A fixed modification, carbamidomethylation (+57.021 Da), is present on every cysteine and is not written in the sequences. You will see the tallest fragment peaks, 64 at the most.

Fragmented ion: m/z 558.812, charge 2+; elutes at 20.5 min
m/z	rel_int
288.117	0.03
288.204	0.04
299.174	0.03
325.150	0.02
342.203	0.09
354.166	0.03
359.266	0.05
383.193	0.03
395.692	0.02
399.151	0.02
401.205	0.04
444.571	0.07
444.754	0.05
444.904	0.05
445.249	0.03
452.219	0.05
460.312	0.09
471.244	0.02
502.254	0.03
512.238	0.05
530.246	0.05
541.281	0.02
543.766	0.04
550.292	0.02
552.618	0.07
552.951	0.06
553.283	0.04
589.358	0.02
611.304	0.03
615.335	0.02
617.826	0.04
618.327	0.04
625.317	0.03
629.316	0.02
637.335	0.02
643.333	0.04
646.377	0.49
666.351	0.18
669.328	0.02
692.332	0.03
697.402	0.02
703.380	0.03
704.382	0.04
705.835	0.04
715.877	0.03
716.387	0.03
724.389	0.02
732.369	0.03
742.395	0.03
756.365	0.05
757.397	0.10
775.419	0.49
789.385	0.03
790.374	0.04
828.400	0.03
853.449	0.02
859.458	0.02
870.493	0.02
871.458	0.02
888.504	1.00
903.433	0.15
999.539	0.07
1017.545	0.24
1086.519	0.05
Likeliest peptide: VELEGETIVK - 99%
Modified residues: none
Formula: C49H85N11O18
Calculated mass: 1115.6074 Da
Cleavages seen: 7 of 9
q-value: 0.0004
Protein match: NADH-quinone oxidoreductase subunit D (nuoD, Q1D8S7)
Organism: Myxococcus xanthus
Explained peaks: internal-GET = 288.117; b3 = 342.203; y3 = 359.266; internal-GETI = 401.205; y8++ = 444.754; y4 = 460.312; b4 = 471.244; precursor-NH3++ = 550.292; y5 = 589.358; y6 = 646.377; y7 = 775.419; y8-H2O = 870.493; y8 = 888.504; y9-H2O = 999.539; y9 = 1017.545

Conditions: Taxon: Myxococcus xanthus DK 1622. Conditions of this sample: strain: DK1622 background; material: cells. Protein digestion was performed with trypsin. The spectra come from Orbitrap Exploris 480, and fragmentation was by HCD.